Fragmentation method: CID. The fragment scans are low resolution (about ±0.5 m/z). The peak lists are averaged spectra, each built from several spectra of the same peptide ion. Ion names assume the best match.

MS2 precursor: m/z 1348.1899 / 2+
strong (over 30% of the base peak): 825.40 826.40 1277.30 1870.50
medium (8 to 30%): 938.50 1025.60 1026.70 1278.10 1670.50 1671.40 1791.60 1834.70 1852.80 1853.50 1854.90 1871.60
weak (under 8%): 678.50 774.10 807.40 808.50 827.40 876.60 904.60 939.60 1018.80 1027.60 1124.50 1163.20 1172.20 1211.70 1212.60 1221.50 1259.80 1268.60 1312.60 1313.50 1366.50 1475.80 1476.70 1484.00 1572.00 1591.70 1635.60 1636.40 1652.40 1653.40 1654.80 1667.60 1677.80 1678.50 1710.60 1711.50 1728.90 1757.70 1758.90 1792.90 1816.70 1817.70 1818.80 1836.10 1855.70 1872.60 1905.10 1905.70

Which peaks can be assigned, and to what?
b7 (678.50); y7-H2O (807.40); y7 (825.40); y7 M+1 (826.40); b9 (904.60); y8 (938.50); y8 M+1 (939.60); y9 (1025.60); y9 M+1 (1026.70); y10 (1124.50); y11 (1211.70); y11 M+1 (1212.60); y23 2+ (1277.30); b13-NH3 (1366.50); y13 (1475.80); y13 M+1 (1476.70); b16 (1670.50); b16 M+1 (1671.40); y15 (1677.80); b17 (1757.70); y16 (1791.60); b18-H2O (1852.80)

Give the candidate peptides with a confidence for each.
AAPNPNILLNSDYTSVSIPGYVFSR (99%)

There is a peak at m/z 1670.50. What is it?
The peak at m/z 1670.50 is assigned to b16, which represents the first 16 residues (AAPNPNILLNSDYTSV), charge 1+.